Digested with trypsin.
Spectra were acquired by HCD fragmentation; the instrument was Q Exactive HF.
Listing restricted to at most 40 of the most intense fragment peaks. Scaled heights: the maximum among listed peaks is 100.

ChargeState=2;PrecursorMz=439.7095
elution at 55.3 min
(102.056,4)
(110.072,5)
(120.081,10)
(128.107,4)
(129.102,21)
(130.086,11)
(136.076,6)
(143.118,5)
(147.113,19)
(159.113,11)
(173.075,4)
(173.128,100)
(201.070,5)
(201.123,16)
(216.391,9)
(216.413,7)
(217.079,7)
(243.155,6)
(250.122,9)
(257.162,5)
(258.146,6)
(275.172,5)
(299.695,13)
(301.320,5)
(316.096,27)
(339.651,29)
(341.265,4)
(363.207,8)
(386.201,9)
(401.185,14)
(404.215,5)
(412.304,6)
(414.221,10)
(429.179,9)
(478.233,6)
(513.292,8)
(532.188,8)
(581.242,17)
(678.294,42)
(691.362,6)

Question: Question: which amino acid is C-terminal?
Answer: Lysine, K.

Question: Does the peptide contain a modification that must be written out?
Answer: The answer is no.

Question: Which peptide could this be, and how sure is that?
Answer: SLPCDICK [99%]

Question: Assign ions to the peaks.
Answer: 129.102 (y1-H2O), 130.086 (y1-NH3), 147.113 (y1), 173.075 (internal-PC-CO), 173.128 (a2), 201.070 (internal-PC), 201.123 (b2), 250.122 (y2), 316.096 (internal-PCD), 339.651 (y6(2+)), 363.207 (y3), 401.185 (b4), 429.179 (internal-LPCD), 478.233 (y4), 532.188 (internal-PCDIC), 581.242 (y5), 678.294 (y6)

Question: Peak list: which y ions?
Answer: y1, y2, y3, y4, y5 and y6.

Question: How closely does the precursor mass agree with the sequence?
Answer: Referenced to the computed m/z of 439.7092, the error is +0.8 ppm.